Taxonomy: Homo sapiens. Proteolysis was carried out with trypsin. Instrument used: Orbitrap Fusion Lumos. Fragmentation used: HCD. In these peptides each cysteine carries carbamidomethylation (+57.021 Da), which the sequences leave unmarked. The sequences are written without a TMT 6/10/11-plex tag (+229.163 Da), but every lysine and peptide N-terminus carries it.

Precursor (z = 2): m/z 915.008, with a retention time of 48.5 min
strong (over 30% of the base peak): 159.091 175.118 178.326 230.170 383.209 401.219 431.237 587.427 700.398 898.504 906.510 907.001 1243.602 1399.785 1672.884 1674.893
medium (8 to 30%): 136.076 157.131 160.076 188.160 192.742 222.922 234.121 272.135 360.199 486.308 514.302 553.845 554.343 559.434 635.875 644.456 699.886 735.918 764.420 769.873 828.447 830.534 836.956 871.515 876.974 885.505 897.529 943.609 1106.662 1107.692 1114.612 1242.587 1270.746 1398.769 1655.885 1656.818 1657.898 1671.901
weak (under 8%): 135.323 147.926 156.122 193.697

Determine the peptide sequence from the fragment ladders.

Precursor (2+) at m/z 915.008: neutral mass 1828.001 Da.

y ions in order from the C-terminus, measured from water plus a proton (19.018):
y1 175.118: +156.100 = R
y3 360.199: +185.081 = possibly A + N, or G + Q (order not shown)
y4 431.237: +71.038 = A
y(n) 1242.587: +811.350 = residues not identified by this step
MH+ exceeds the last y ion by 586.42, corresponding to K(+229.16) with the terminal +229.16

With a proton (1.007) as the starting point, the b ladder from the N-terminus reads:
b1 587.427: +586.420 = K(+229.16) with the terminal +229.16
b2 644.456: +57.029 = G
b3 830.534: +186.078 = W
b4 943.609: +113.075 = L/I
b5 1106.662: +163.053 = Y
b7 1398.769: +292.107 = possibly E + Y (order not shown)

Sequence with mass gaps: KGWLY<gap 292.107>A<gap 185.081>R. L is written for L/I.

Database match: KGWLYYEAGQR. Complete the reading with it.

YE accounts for the 292.107 gap (calc. 292.106).
GQ accounts for the 185.081 gap (calc. 185.080).
Whole peptide: calculated 1828.004 Da, measured 1828.001.

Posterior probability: 0.99
Fragment matches:
- immonium Y, 136.08
- immonium W, 159.09
- y1, 175.12
- cleaved tag, 230.17
- y5-NH3++, 272.14
- y3, 360.20
- y4, 431.24
- b5++, 553.85
- a1, 559.43
- b1, 587.43
- b2, 644.46
- b7++, 699.89
- b3, 830.53
- precursor-NH3++, 906.51
- b4, 943.61
- b5, 1106.66
- y10, 1242.59
- b7, 1398.77